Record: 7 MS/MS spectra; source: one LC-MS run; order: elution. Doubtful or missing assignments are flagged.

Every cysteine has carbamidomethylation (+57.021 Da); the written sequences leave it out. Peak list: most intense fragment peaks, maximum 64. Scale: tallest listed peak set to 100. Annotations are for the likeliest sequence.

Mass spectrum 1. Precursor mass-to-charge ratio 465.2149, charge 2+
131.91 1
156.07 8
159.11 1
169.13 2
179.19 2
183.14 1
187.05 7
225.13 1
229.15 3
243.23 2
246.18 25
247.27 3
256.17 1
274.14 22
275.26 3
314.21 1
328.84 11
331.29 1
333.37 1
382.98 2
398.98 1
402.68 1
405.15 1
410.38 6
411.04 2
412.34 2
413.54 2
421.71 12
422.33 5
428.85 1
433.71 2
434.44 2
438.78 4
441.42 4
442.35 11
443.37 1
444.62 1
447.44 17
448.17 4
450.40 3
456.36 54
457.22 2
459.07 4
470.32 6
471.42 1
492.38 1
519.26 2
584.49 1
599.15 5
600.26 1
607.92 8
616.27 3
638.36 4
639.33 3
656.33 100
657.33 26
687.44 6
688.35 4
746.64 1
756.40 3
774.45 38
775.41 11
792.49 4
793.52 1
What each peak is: y1 +H at 156.07 | y4 +RAS at 470.32 | y6 +GE at 656.33 | y6^2+ at 328.84 | y7^2+ +W at 421.71 | b2 +SW at 274.14 | b5 +GER at 616.27 | b6 +A at 687.44 | b7 +S at 774.45 | y6-18 at 638.36 | b4-18 at 442.35 | b7-18 at 756.40 | a2 at 246.18 | precursor-18^2+ at 456.36 | b4-18 M+1 at 443.37 | y4 M+1 at 471.42 | y6 M+1 at 657.33 | b6 M+1 at 688.35 | b7 M+1 at 775.41
Rank 1: SWGERASH (confidence 99%)
Calculated monoisotopic mass: 928.4151 Da; Precursor error: +0.1 ppm; Cleavages seen: 6 of 7; Peptide ends: one end was not made by the enzyme

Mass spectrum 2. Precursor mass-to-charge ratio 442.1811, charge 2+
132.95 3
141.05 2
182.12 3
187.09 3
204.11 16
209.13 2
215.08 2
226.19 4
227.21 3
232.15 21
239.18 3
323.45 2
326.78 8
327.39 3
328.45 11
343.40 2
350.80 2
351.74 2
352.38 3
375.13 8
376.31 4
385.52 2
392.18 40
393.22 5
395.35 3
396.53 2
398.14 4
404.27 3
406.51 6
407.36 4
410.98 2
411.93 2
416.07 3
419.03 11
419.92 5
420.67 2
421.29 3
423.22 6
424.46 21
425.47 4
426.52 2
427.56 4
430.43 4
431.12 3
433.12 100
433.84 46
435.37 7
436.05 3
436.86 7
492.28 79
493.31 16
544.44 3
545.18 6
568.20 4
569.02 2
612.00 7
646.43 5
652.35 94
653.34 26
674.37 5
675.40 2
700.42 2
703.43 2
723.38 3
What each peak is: y1 +Y at 182.12 | y2 +G at 239.18 | y3 +R at 395.35 | y4 +P at 492.28 | y5 +C at 652.35 | y5^2+ at 326.78 | y6 +A at 723.38 | b2 +CA at 232.15 | b3 +C at 392.18 | b3-17 at 375.13 | a2 at 204.11 | precursor-18^2+ at 433.12 | b3 M+1 at 393.22 | y4 M+1 at 493.31 | y5 M+1 at 653.34
Rank 1: CACPRGY (confidence 99%)
Calculated monoisotopic mass: 882.3476 Da; Precursor error: +0.0 ppm; Cleavages seen: 6 of 6; Peptide ends: one end was not made by the enzyme

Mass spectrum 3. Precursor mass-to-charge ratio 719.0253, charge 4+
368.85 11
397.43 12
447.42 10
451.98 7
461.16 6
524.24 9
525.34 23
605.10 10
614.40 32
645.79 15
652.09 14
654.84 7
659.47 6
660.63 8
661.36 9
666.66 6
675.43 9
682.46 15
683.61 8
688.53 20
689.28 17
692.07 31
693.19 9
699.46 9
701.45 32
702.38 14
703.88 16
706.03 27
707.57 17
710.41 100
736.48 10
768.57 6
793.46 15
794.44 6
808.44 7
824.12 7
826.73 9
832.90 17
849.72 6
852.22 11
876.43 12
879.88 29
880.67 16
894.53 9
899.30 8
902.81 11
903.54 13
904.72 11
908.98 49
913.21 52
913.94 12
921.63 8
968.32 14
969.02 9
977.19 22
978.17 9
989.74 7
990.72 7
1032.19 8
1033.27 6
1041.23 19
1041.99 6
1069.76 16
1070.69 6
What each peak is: y4 at 524.24 | y6^2+ +PD at 368.85 | y7 +G at 793.46 | y8 +T at 894.53 | y12^2+ at 688.53 | y13^2+ +C at 768.57 | y14^2+ +E at 832.90 | y15^2+ +C at 913.21 | b7 at 808.44 | b8^2+ +L at 461.16 | b9^2+ +Q at 525.34 | b16^2+ at 990.72 | b17^2+ +T at 1041.23 | b18^2+ +G at 1069.76 | y8-18 or y22^3+ at 876.43 | y7 M+1 at 794.44
Rank 1: CSMREGSLQCECEHNTTGPDCGKC (confidence 99%)
Calculated monoisotopic mass: 2872.0761 Da; Precursor error: -1.4 ppm; Cleavages seen: 10 of 23; Peptide ends: one end was not made by the enzyme

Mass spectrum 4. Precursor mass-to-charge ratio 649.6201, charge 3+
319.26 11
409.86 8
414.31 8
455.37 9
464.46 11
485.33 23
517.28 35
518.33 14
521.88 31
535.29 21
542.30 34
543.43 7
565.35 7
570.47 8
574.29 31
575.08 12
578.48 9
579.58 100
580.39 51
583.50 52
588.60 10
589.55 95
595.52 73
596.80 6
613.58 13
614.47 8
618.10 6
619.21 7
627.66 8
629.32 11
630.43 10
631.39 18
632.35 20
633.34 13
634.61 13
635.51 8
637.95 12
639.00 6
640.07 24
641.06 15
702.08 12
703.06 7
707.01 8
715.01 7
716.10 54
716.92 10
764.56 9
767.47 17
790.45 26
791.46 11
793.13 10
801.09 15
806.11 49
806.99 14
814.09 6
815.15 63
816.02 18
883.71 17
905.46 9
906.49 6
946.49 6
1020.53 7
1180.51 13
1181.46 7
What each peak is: y2 +HY at 319.26 | y4 +PT at 517.28 | y6 +CL at 790.45 | y7 +D at 905.46 | y8 +D at 1020.53 | y9 +C at 1180.51 | b4 at 414.31 | b5 +A at 485.33 | b6 +G at 542.30 | b9^2+ +PKC at 464.46 | b10^2+ +D at 521.88 | b11^2+ +D at 579.58 | b13^2+ +CL at 716.10 | b14^2+ +P at 764.56 | b15^2+ +T at 815.15 | b16^2+ +H at 883.71 | b16^3+ at 589.55 | b9-18^2+ at 455.37 | b11-18^2+ at 570.47 | b13-18^2+ at 707.01 | b15-18^2+ at 806.11 | b8 or y13^2+ at 767.47 | y4 M+1 at 518.33 | b6 M+1 at 543.43 | y6 M+1 at 791.46 | y7 M+1 at 906.49 | y9 M+1 at 1181.46
Rank 1: REGAAGPKCDDCLPTHY (confidence 99%)
Calculated monoisotopic mass: 1945.8411 Da; Precursor error: -1.3 ppm; Cleavages seen: 11 of 16; Peptide ends: one end was not made by the enzyme

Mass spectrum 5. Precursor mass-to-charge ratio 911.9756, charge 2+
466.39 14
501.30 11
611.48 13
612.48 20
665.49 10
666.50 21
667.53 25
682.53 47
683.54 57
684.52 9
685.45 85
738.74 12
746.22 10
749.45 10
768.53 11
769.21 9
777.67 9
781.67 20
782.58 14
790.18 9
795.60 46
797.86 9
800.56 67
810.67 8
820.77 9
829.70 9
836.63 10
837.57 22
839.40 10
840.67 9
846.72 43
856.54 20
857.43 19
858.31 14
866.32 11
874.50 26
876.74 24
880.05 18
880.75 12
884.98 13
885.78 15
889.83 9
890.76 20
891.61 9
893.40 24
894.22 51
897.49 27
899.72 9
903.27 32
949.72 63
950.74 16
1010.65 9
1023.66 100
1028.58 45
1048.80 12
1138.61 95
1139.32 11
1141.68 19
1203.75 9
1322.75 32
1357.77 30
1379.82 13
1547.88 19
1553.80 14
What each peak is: y6 at 501.30 | y8 +PS at 685.45 | y9 +D at 800.56 | y11 +LD at 1028.58 | y12 +L at 1141.68 | y14 +SE at 1357.77 | y16 +PV at 1553.80 | b5 at 466.39 | b7 +SE at 682.53 | b8 +L at 795.60 | b10 +LD at 1023.66 | b11 +D at 1138.61 | b13 +PS at 1322.75 | b14 +G at 1379.82 | b16 +PA at 1547.88 | y10-18 at 897.49 | precursor-18^2+ at 903.27
Rank 1: IGVPVSELLDDPSGPAGSL (confidence 99%)
Calculated monoisotopic mass: 1821.9360 Da; Precursor error: +0.3 ppm; Cleavages seen: 9 of 18; Peptide ends: one end was not made by the enzyme

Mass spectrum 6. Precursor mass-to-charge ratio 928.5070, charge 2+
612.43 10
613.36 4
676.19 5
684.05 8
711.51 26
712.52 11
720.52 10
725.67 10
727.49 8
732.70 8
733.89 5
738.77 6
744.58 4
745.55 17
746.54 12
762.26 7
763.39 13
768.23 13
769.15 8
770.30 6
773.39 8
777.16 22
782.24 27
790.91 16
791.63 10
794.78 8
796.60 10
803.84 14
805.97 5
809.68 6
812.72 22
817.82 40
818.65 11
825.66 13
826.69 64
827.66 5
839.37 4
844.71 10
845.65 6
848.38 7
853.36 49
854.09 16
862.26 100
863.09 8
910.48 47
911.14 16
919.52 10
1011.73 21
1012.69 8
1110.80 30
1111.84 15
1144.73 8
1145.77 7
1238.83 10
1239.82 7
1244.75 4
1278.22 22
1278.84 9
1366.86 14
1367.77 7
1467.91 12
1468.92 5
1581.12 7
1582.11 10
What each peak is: y7 at 746.54 | y11 at 1244.75 | b6 at 612.43 | b7 +V at 711.51 | b8 +N at 825.66 | b9 +W at 1011.73 | b10 +V at 1110.80 | b11 +Q at 1238.83 | b12 +Q at 1366.86 | b12^2+ at 684.05 | b13 +T at 1467.91 | b14 +L at 1581.12 | b15^2+ +A at 826.69 | b16^2+ +A at 862.26 | b15-18^2+ at 817.82 | b16-18^2+ at 853.36 | precursor-18^2+ at 919.52 | b6 M+1 at 613.36 | b7 M+1 at 712.52 | b9 M+1 at 1012.69 | b10 M+1 at 1111.84 | b11 M+1 at 1239.82 | b12 M+1 at 1367.77 | b13 M+1 at 1468.92
Rank 1: ARVTALVNWVQQTLAAN(deam) (confidence 75%); else ARVTALVNWVQQTLAAN as its M+1 isotope (confidence 10%); else ARVTALVNWVQQ(deam)TLAAN (confidence 5%)

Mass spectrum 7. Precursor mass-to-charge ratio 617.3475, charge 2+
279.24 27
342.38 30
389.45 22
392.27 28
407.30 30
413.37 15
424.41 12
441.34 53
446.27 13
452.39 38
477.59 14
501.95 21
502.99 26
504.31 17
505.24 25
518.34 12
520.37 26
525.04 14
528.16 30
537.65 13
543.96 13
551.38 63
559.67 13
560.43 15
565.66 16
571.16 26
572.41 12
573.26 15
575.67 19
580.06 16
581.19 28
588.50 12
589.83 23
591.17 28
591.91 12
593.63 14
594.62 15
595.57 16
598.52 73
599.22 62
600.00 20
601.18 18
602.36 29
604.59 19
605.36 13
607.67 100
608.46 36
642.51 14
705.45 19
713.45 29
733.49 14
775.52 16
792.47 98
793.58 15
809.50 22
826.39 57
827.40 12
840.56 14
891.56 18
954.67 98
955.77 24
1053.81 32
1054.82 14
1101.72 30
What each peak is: y2 +FL at 279.24 | y3 +Q at 407.30 | y4 +I at 520.37 | y6 +NA at 705.45 | y7 +S at 792.47 | y8 +V at 891.56 | b3 +DLL at 342.38 | b4 +V at 441.34 | b6 +SN at 642.51 | b7 +A at 713.45 | b8 +I at 826.39 | b9 +Q at 954.67 | b10 +F at 1101.72 | b8-17 at 809.50 | a4 at 413.37 | precursor-18^2+ at 607.67 | y7 M+1 at 793.58 | b8 M+1 at 827.40 | b9 M+1 at 955.77
Rank 1: DLLVSNAIQFL as its M+1 isotope (confidence 99%)
Calculated monoisotopic mass: 1231.6812 Da; Cleavages seen: 8 of 10

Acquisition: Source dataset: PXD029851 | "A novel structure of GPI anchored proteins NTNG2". This one is from Homo sapiens. The study examines which ethanolamine-phosphate on the GPI glycan (on the second or third mannose) bridges the GPI-anchored protein NTNG2. HA-tagged NTNG2 expressed in Expi293F cells was released by PI-PLC, purified, and its C-terminal GPI-linked peptide was characterised by LC-MS/MS. A single run is deposited. Conditions of this sample: strain: Expi293F; material: purified protein from PI-PLC-released cell supernatant; genotype: transient expression of HA-NTNG2; extract: HA affinity purification, in-gel chymotrypsin digest. The digestion used chymotrypsin. Acquisition instrument: LTQ Orbitrap Velos. Fragment m/z values are accurate only to about 0.5.